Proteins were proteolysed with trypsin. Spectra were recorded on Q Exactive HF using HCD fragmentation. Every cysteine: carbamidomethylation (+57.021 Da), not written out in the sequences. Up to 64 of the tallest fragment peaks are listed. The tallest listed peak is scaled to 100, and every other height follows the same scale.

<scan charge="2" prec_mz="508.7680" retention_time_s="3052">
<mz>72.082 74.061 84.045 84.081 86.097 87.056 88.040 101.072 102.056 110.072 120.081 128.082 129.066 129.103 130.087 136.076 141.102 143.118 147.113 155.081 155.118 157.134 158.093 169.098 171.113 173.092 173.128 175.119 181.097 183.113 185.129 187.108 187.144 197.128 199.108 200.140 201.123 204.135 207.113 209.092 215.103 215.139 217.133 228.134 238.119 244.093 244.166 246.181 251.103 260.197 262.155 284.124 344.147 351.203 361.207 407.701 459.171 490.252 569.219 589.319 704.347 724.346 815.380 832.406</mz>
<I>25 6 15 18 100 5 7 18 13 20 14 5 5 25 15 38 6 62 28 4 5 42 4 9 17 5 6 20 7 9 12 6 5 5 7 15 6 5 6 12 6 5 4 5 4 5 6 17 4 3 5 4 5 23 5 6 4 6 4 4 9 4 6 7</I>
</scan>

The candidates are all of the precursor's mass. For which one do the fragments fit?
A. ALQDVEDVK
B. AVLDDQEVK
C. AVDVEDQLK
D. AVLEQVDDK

A: ALQDVEDVK. The matched b and y ions number 8 for A, 3 for B, 3 for C and 2 for D.

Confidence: near certain, 99%
Peak assignments:
147.113 → y1
246.181 → y2
361.207 → y3
490.252 → y4
589.319 → y5
704.347 → y6
832.406 → y7
185.129 → b2
129.103 → y1-H2O
130.087 → y1-NH3
815.380 → y7-NH3
407.701 → y7-H2O^2
157.134 → a2
344.147 → int DVE
459.171 → int DVED
72.082 → Imm-V
84.045 → Imm-E-H2O
84.081 → Imm-K-NH3
86.097 → Imm-L/I
88.040 → Imm-D
101.072 → Imm-Q
102.056 → Imm-E